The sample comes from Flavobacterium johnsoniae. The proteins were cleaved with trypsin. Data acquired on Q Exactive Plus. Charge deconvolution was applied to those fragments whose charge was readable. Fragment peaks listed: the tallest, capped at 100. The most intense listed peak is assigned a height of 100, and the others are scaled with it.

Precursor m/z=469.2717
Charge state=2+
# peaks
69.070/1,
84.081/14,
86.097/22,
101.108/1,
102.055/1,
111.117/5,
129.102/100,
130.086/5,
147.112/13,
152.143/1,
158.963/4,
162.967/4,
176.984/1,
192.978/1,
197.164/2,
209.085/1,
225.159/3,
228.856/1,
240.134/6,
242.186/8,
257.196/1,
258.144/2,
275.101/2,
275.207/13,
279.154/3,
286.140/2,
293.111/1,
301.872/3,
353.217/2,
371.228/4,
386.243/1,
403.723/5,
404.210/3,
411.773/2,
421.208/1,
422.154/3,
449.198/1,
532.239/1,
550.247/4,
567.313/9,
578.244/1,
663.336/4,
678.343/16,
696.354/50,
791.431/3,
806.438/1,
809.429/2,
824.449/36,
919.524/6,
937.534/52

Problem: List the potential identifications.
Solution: {"LKEYEKK": "confident, 99%"}

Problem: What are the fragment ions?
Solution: y1 (147.112), y2 (275.207), y4 (567.313), y5 (696.354), y6 (824.449), b2 (242.186), b3 (371.228), b5 (663.336), b6 (791.431), y1-H2O (129.102), y1-NH3 (130.086), y2-H2O (257.196), y3-H2O (386.243), y5-H2O (678.343), y6-H2O (806.438), y6-H2O(2+) (403.723), b2-NH3 (225.159), b3-H2O (353.217), precursor (937.534), internal KE-H2O (240.134), internal KE (258.144), internal EY-H2O (275.101), internal EY (293.111), internal KEY (421.208), internal EYE (422.154), internal KEYE (550.247), imm. K-NH3 (84.081), imm. L/I (86.097), imm. K (101.108), imm. E (102.055)

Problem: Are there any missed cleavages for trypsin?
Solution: The number of missed sites is 2: after K2 and K6.